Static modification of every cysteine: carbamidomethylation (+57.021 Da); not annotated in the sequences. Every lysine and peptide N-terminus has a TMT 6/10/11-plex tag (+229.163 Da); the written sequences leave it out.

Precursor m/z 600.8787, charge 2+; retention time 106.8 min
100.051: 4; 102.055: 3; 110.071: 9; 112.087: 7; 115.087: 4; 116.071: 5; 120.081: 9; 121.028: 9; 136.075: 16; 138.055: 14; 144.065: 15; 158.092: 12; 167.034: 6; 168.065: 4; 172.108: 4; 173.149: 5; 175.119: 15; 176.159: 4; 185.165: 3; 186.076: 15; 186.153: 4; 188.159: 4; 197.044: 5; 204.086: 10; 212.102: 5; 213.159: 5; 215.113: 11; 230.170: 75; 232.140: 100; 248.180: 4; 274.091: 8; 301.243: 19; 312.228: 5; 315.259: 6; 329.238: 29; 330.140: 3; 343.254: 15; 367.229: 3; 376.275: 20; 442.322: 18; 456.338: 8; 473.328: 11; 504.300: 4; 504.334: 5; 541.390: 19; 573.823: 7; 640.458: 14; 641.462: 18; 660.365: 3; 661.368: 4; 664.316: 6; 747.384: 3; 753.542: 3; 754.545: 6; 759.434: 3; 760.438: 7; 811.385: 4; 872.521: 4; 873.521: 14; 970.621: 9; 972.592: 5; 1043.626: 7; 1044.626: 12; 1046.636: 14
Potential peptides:
1. VIVVITDGR 99%
Mods: only the fixed ones | Formula: C51[13C]4H98N13[15N]O15 | Calculated mass: 1199.7441 Da | Intensity explained: 48% | Residues whose order the peaks leave open: T6-D7
Annotated peaks: 175.12 is y1+, 232.14 is y2+, 660.37 is y6+, 759.43 is y7+, 872.52 is y8+, 329.24 is b1+, 442.32 is b2+, 541.39 is b3+, 640.46 is b4+, 753.54 is b5+, 158.09 is y1-NH3+, 215.11 is y2-NH3+, 330.14 is y3-NH3+, 301.24 is a1+, 312.23 is int. IVV, 112.09 is immonium R-NH3, 230.17 is whole tag

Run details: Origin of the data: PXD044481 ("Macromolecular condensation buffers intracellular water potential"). Biological source: Mus musculus. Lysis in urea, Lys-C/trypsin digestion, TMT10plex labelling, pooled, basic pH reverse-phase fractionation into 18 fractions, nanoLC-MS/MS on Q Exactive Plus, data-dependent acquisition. Recorded for this sample: material: primary lung fibroblasts; tmt channels: control, hypoosmotic, hyperosmotic, low temperature, high temperature (duplicates) mixed in one run. Cleaved with trypsin. The fragmentation method was HCD.